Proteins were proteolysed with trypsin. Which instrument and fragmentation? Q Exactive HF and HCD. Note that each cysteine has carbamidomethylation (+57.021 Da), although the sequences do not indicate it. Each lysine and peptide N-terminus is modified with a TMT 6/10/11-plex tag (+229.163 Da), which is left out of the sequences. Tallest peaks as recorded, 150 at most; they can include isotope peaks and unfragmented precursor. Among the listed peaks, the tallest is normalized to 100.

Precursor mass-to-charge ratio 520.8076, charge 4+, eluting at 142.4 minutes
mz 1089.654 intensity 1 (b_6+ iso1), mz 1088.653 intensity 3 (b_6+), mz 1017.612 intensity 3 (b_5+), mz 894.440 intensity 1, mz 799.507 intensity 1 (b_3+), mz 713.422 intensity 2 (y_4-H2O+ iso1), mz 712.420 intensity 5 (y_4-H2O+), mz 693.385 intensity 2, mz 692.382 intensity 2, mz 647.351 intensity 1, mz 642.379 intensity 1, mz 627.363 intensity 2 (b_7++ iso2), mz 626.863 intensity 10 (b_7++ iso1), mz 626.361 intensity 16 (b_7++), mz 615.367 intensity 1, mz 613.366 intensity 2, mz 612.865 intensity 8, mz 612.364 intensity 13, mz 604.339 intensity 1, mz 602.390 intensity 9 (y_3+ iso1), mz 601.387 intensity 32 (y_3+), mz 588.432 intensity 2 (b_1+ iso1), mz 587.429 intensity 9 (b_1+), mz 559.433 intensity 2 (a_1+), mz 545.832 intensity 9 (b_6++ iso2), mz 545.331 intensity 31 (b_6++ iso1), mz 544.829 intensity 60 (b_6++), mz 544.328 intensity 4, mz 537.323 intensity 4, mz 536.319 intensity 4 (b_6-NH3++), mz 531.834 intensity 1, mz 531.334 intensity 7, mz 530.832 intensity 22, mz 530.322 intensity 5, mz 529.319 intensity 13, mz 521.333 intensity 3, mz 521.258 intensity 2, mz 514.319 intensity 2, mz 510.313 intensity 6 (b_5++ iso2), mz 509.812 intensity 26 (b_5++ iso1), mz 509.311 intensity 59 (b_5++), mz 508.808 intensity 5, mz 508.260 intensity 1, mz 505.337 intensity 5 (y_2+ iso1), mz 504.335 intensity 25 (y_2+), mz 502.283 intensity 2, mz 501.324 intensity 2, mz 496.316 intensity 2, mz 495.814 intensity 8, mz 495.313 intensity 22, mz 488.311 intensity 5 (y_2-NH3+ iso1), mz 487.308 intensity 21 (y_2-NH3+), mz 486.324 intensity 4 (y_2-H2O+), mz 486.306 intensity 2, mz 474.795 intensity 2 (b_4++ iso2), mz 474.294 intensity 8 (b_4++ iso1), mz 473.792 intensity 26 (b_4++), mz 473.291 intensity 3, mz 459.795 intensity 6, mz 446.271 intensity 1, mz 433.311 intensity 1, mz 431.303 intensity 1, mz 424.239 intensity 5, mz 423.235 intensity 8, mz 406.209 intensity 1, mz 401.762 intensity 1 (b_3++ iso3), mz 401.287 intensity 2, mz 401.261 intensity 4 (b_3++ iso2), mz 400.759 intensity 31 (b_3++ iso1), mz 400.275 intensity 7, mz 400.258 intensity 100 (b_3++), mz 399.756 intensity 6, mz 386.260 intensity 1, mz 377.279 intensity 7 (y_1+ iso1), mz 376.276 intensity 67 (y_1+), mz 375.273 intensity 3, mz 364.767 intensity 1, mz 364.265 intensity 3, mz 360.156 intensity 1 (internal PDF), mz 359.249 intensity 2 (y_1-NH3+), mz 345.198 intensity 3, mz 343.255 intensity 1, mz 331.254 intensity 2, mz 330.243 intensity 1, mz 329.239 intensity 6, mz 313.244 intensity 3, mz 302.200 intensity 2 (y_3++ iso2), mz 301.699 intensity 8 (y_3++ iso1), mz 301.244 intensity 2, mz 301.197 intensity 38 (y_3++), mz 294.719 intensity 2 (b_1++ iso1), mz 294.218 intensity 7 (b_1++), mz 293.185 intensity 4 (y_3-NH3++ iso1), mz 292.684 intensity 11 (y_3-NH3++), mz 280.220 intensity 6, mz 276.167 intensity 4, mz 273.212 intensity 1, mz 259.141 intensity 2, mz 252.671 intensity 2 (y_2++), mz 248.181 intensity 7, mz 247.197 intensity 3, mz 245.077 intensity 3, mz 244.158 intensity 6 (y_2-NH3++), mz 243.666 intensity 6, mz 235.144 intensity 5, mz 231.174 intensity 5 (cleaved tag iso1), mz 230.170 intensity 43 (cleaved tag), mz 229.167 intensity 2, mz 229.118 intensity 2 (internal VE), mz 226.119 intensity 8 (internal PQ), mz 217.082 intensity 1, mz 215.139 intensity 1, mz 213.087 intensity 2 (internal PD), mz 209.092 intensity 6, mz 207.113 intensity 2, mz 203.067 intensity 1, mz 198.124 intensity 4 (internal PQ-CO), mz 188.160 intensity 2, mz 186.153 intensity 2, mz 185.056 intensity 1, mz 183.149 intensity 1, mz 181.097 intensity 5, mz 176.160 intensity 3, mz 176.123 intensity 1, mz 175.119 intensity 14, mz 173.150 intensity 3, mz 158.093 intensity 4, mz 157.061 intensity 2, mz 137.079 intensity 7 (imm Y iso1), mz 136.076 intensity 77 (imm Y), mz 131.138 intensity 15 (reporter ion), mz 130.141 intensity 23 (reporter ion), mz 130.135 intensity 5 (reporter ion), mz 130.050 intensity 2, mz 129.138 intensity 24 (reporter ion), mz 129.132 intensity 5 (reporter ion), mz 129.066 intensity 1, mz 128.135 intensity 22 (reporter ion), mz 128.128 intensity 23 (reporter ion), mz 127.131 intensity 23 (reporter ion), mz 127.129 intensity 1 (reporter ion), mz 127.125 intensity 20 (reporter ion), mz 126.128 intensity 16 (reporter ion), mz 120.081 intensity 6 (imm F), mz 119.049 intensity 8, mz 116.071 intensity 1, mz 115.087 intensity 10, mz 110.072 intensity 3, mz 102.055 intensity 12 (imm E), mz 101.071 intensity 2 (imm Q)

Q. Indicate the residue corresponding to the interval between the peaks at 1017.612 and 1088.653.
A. The gap comes to 71.041. The residue that fits is alanine (A), residue mass 71.037.

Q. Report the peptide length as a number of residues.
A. 12 amino acid residues.

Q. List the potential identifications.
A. KPDFAAYVEPQK (0.99)
Apparently also in the isolation window: VAEYSDEIFTR/3 at m/z 520.27, with y_1+ 175.119, y_2+ 276.167, b_2+ 400.275, y_3+ 423.235, b_3+ 529.319, b_4+ 692.382, b_6+ 894.440